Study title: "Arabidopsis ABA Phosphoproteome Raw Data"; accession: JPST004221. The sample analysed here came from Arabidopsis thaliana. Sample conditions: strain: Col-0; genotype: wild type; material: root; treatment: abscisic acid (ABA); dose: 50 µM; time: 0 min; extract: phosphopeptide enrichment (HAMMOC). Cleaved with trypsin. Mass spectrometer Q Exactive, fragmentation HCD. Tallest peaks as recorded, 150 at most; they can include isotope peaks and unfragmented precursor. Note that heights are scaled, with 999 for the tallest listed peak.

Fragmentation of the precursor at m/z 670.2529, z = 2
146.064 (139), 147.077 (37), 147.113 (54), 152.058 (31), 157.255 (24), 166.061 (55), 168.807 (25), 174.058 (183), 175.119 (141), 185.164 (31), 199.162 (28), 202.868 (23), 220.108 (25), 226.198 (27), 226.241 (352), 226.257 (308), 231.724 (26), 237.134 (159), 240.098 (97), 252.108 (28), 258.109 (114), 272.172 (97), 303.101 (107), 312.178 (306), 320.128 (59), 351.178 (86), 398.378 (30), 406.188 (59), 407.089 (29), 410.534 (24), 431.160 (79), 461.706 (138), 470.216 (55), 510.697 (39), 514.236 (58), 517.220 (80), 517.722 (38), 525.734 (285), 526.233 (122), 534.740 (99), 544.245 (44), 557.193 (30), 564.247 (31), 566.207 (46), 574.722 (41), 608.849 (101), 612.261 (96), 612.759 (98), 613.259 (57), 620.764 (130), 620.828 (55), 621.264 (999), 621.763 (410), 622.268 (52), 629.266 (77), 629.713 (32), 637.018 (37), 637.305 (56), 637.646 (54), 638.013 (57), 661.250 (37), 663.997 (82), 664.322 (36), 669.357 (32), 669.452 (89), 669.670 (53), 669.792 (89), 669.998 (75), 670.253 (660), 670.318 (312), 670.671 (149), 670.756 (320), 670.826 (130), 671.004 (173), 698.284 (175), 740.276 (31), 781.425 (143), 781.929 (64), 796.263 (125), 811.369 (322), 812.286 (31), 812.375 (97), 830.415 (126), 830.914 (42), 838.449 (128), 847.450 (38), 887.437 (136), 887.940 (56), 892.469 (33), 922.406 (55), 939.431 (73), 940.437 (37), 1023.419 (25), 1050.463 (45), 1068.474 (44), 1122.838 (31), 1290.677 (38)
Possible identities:
- (+42.01)-MEQLS(+79.97)DSDHR - secure
Modifications: acetylation on the N-terminus and phosphorylation on S5; Theoretical neutral mass: 1338.4911 Da; Mass error: +0.1 ppm; Share of listed intensity explained: 48%; Cleavages seen: 8 of 9; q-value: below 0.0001; Order taken from the database: S7-D8
What each peak is: p-H3PO4^2 (621.264); p^2 (670.253); p-H3PO4^2+i (621.763); y(7)-H3PO4 (811.369); p^2+i (670.756); y(2) (312.178); b(1) (174.058); y(6)-H3PO4 (698.284); y(1) (175.119); a(1) (146.064); y(6) (796.263); int EQ (258.109); b(2) (303.101); y(9)-H3PO4^2 (534.740); y(7)-H3PO4+i (812.375); int EQ-H2O (240.098); b(3) (431.160); y(5) (629.266); y(8)-H3PO4 (939.431); y(7)-H3PO4^2 (406.188); y(4) (514.236); y(8)-H3PO4^2 (470.216); p-H3PO4^2+2i (622.268); y(9)-H3PO4 (1068.474); b(4) (544.245); y(9)-H2O^2 (574.722); y(8)-NH3^2 (510.697); y(8)-H3PO4+i (940.437); p-H2O^2 (661.250)